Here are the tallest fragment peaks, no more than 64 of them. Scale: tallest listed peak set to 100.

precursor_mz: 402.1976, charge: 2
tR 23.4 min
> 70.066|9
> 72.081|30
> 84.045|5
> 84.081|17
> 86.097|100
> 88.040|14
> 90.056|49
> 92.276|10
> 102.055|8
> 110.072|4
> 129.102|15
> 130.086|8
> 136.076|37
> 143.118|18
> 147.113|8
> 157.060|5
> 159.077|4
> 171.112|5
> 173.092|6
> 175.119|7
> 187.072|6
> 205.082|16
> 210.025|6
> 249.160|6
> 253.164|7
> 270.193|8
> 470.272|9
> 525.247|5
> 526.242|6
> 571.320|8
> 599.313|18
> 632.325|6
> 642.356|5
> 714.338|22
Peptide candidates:
1) LRAEEDA (95%)
Mods: none
Monoisotopic mass: 802.3821 Da
Explained intensity: 55%
Bond coverage: 4 of 6
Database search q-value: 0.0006
Residues the ladder does not order: L1-R2, A3-E4
Peak identities:
> 70.066|9 ?
> 72.081|30 ?
> 84.045|5 imm. E-18
> 84.081|17 ?
> 86.097|100 imm. L/I
> 88.040|14 imm. D
> 90.056|49 y1
> 92.276|10 ?
> 102.055|8 imm. E
> 110.072|4 ?
> 129.102|15 ?
> 130.086|8 ?
> 136.076|37 ?
> 143.118|18 ?
> 147.113|8 ?
> 157.060|5 ?
> 159.077|4 ?
> 171.112|5 ?
> 173.092|6 ?
> 175.119|7 ?
> 187.072|6 y2-18
> 205.082|16 y2
> 210.025|6 ?
> 249.160|6 ?
> 253.164|7 b2-17
> 270.193|8 b2
> 470.272|9 b4
> 525.247|5 ?
> 526.242|6 ?
> 571.320|8 a5
> 599.313|18 b5
> 632.325|6 ?
> 642.356|5 ?
> 714.338|22 b6

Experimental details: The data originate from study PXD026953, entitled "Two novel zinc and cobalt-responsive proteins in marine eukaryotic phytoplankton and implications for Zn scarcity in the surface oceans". Conditions of this sample: organism: Thalassiosira pseudonana; strain: CCMP1335; material: whole cells; treatment: zinc added (no cobalt); time: log phase; medium: EDTA-buffered trace metal seawater medium. Enzyme: trypsin. Spectra from Q Exactive.